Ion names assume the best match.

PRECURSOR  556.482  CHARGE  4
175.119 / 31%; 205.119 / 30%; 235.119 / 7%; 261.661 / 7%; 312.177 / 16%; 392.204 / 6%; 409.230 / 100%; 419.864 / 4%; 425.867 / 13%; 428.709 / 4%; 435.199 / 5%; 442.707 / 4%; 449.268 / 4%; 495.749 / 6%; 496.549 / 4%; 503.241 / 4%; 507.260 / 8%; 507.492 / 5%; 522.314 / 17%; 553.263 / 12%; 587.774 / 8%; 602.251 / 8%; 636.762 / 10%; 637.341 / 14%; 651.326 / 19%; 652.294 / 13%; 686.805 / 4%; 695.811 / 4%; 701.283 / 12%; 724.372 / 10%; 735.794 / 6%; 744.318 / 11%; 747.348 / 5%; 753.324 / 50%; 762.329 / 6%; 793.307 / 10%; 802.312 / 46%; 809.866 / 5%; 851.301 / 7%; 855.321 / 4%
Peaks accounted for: 175.119 -> y1 | 312.177 -> y2 | 409.230 -> y3 | 205.119 -> y3 2+ | 522.314 -> y4 | 261.661 -> y4 2+ | 637.341 -> y5 | 724.372 -> y6 | 449.268 -> b2 | 651.326 -> b4 | 602.251 -> b9 2+ | 851.301 -> b13 2+ | 392.204 -> y3-NH3 | 495.749 -> b8-H3PO4 2+ | 553.263 -> b9-H3PO4 2+ | 636.762 -> b10-H3PO4 2+ | 701.283 -> b11-H3PO4 2+ | 802.312 -> b13-H3PO4 2+ | 235.119 -> internal PH
Hits:
- [+304.2071]-GSSDGRGS[+79.9663]DS[+79.9663]ESDLPHR - highly likely, 90%
- [+304.2071]-GSS[+79.9663]DGRGSDS[+79.9663]ESDLPHR - less likely, 10%
Too few site-determining ions to place the modification firmly.
Modifications: a TMTpro tag on the N-terminus, phosphorylation on S8 and phosphorylation on S10
Formula: C75[13C]7H134N26[15N]2O40P2
Theoretical neutral mass: 2221.8963 Da
Bond coverage: 9 of 16
Protein: LIM and calponin homology domains-containing protein 1 (LIMCH1, Q9UPQ0)
Protein positions: 224-240
Taxon: Homo sapiens
Observed mass: 2221.899 Da
Order not fixed by the main ion series: G1-S2, S3-D4, G5-D9, S10-E11

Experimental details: The sample was obtained from Homo sapiens. Protease for the digest: trypsin. The instrument in this experiment was Orbitrap Ascend; ions were fragmented by HCD.